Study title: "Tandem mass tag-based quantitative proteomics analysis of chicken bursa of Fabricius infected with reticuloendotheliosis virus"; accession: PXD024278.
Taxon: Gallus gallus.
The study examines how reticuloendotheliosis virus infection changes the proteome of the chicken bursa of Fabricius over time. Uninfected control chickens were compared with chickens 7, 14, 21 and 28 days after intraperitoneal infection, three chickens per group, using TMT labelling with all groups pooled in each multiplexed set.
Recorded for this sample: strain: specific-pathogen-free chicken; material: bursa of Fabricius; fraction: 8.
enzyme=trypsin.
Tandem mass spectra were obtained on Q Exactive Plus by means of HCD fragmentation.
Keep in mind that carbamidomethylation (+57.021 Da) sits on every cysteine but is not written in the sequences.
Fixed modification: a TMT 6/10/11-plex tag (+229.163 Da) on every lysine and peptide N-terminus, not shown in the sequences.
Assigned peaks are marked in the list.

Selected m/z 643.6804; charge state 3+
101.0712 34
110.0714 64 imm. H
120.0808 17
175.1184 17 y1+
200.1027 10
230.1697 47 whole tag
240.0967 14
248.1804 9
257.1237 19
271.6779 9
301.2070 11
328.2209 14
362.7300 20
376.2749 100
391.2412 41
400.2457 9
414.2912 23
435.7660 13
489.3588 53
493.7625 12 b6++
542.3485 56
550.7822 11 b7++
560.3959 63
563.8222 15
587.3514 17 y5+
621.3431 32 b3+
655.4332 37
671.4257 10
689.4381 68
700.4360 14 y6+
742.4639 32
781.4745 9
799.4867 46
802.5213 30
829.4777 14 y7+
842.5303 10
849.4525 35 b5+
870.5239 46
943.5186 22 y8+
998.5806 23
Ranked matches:
  LYDLN[Deamidated]HNEIGELIR (confidence 0.98)
Mods: deamidation on N5; Precursor mass error: -0.7 ppm; Matched intensity: 25%; Cleavages seen: 7 of 13; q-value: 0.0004; Protein match: Activating signal cointegrator 1 complex subunit 3 (SNRNP200, A0A8V0Z655); Protein's organism: Gallus gallus